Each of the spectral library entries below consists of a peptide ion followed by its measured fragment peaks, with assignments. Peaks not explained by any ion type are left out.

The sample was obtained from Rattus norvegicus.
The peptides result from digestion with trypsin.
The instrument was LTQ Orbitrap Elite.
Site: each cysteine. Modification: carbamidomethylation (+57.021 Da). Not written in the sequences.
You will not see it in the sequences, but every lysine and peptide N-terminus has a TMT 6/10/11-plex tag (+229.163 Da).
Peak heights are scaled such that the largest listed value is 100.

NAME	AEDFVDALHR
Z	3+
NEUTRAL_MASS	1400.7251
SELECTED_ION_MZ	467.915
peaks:
110.071;16 (immonium H),
112.087;3 (immonium R-NH3),
120.081;47 (immonium F),
156.593;3 (y2++),
158.092;7 (y1-NH3),
175.119;41 (y1),
213.135;2 (y3++),
230.170;16 (cleaved tag),
295.151;9 (y2-NH3),
301.208;5 (b1),
312.178;14 (y2),
425.262;10 (y3),
430.250;9 (b2),
437.214;2 (int(DALH)),
496.299;20 (y4),
545.277;100 (b3),
594.300;5 (y5-NH3),
611.326;45 (y5),
664.351;10 (a4),
692.345;31 (b4),
710.396;5 (y6),
791.418;3 (b5),
906.443;5 (b6)
//
Confidence: 99%

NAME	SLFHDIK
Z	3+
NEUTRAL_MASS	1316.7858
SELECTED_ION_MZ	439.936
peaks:
110.071;100 (immonium H),
120.081;20 (immonium F),
230.170;16 (cleaved tag),
253.093;7 (int(HD)),
289.207;1 (a1),
317.202;13 (b1),
357.710;7 (b4++),
362.220;1 (y4-H2O++),
371.227;6 (y4++),
376.276;33 (y1),
400.161;1 (int(FHD)),
402.291;11 (a2),
412.275;3 (b2-H2O),
415.224;14 (b5++),
430.286;43 (b2),
489.360;27 (y2),
549.360;15 (a3),
577.355;52 (b3),
586.378;2 (y3-H2O),
604.387;34 (y3),
741.442;3 (y4),
829.439;2 (b5)
//
Confidence: 99%

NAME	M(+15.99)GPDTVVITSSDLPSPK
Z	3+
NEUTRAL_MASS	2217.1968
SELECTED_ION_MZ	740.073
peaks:
189.087;9 (int(TS)),
215.139;7 (int(IT)),
230.170;67 (cleaved tag),
376.276;35 (y1),
391.148;9 (int(TSSD)),
473.328;72 (y2),
560.361;19 (y3),
657.414;100 (y4),
747.356;27 (b5),
846.423;46 (b6),
945.492;54 (b7),
1059.583;13 (y8)
//
Confidence: 99%

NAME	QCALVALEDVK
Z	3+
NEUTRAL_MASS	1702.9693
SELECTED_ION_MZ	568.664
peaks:
102.055;8 (immonium E),
157.134;12 (int(AL-CO)),
185.128;15 (int(AL)),
215.140;11 (int(LE-CO)),
230.170;53 (cleaved tag),
243.135;8 (int(LE)),
351.693;11 (y4-NH3++),
358.163;8 (int(LED)),
376.276;100 (y1),
475.344;49 (y2),
518.260;15 (b2),
589.296;64 (b3),
590.371;47 (y3),
702.380;97 (b4),
719.414;39 (y4),
801.449;49 (b5),
832.498;16 (y5),
872.486;45 (b6)
//
Confidence: 99%

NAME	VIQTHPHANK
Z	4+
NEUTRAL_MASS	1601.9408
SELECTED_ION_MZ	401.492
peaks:
110.071;90 (immonium H),
230.170;100 (cleaved tag),
301.243;9 (a1),
329.239;37 (b1),
376.277;36 (y1),
398.239;27 (y5++),
442.325;23 (b2),
444.268;17 (b6-H2O++),
490.322;28 (y2),
561.359;29 (y3),
671.436;12 (b4),
698.423;14 (y4),
808.497;12 (b5)
//
Confidence: 99%

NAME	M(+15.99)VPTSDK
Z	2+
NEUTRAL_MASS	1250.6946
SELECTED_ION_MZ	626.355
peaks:
230.170;56 (cleaved tag),
358.265;18 (y1-H2O),
376.276;21 (y1),
377.206;12 (b1),
412.276;19 (b2-CH4SO),
448.278;4 (a2),
476.276;5 (b2),
578.333;6 (y3),
594.356;100 (precursor-CH4SO++),
776.436;32 (y5),
812.435;6 (b6-CH4SO),
875.505;8 (y6)
//
Confidence: 99%